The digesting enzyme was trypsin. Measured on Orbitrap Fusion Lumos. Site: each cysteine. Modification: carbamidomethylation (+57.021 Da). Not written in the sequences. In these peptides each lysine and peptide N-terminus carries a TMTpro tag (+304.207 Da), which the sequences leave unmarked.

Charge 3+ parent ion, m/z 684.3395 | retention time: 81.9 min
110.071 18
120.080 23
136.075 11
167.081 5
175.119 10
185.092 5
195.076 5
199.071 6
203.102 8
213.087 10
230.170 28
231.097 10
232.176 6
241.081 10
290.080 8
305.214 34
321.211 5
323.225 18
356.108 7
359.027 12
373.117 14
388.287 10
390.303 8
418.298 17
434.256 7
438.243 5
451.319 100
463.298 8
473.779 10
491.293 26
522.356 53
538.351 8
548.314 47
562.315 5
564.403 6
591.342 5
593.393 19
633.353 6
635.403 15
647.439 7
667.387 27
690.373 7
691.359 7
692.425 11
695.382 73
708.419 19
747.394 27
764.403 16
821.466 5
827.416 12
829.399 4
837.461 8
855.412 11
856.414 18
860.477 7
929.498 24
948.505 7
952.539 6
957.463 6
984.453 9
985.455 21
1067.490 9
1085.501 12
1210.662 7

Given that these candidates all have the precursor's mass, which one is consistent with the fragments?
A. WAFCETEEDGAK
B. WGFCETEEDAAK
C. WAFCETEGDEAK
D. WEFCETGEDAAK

B

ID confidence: 99%
Interpreted peaks: 451.32 (y1); 695.38 (b3); 522.36 (y2); 548.31 (b2); 305.21 (cleaved tag); 667.39 (a3); 491.29 (b1); 120.08 (Imm-F); 708.42 (y4); 593.39 (y3); 1085.50 (b6); 827.42 (a4); 855.41 (b4); 231.10 (internal-ET); 213.09 (internal-ET-H2O); 984.45 (b5); 1067.49 (b6-H2O); 837.46 (y5); 203.10 (internal-ET-CO); 463.30 (a1); 290.08 (internal-CE)